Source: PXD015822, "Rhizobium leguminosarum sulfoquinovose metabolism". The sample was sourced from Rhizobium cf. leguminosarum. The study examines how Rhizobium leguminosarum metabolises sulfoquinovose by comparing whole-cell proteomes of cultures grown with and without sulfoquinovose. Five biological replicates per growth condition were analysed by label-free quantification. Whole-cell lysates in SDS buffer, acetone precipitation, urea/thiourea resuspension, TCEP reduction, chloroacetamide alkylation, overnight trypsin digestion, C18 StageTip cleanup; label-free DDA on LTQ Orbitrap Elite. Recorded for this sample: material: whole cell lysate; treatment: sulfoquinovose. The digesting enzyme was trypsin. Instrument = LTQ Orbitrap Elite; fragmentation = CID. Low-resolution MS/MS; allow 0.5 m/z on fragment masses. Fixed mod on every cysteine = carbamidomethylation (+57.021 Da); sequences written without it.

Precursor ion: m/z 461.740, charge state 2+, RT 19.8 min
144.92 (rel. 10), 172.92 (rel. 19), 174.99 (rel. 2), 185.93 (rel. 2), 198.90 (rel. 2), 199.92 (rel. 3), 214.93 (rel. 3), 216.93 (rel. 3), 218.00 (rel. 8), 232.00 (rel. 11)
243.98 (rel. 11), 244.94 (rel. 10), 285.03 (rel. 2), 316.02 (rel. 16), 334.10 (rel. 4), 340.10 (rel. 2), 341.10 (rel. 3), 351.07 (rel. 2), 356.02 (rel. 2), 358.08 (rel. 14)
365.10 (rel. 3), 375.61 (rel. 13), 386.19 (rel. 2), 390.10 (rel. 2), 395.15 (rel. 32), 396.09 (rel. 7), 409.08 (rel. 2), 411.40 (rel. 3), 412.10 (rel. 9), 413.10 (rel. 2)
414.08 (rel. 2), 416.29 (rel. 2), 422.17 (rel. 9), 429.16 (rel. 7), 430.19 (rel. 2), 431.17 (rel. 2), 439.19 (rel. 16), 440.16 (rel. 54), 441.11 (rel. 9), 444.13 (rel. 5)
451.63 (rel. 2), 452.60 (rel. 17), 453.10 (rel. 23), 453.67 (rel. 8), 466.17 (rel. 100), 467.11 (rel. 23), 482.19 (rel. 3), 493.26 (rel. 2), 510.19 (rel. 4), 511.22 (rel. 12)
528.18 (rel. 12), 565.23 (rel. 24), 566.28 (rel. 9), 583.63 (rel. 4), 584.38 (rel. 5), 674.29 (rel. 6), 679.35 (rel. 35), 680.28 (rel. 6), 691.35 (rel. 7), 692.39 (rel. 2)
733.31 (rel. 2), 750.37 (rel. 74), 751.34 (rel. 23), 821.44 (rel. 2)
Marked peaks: 174.99 -> y1 | 232.00 -> y2 | 395.15 -> y3 | 466.17 -> y4 | 565.23 -> y5 | 679.35 -> y6 | 750.37 -> y7 | 375.61 -> y7^2 | 172.92 -> b2 | 243.98 -> b3 | 358.08 -> b4 | 528.18 -> b6 | 691.35 -> b7 | 341.10 -> b4-NH3 | 439.19 -> b5-H2O | 440.16 -> b5-NH3 | 510.19 -> b6-H2O | 511.22 -> b6-NH3 | 674.29 -> b7-NH3 | 144.92 -> a2 | 429.16 -> a5 | 452.60 -> parent-H2O^2 | 396.09 -> y3 M+1 | 441.11 -> b5-NH3 M+1 | 467.11 -> y4 M+1 | 566.28 -> y5 M+1 | 680.28 -> y6 M+1 | 692.39 -> b7 M+1 | 751.34 -> y7 M+1
Match: TAANVAYGR
Posterior probability: 0.99
Observed mass: 921.465 Da | Order taken from the database: T1-A2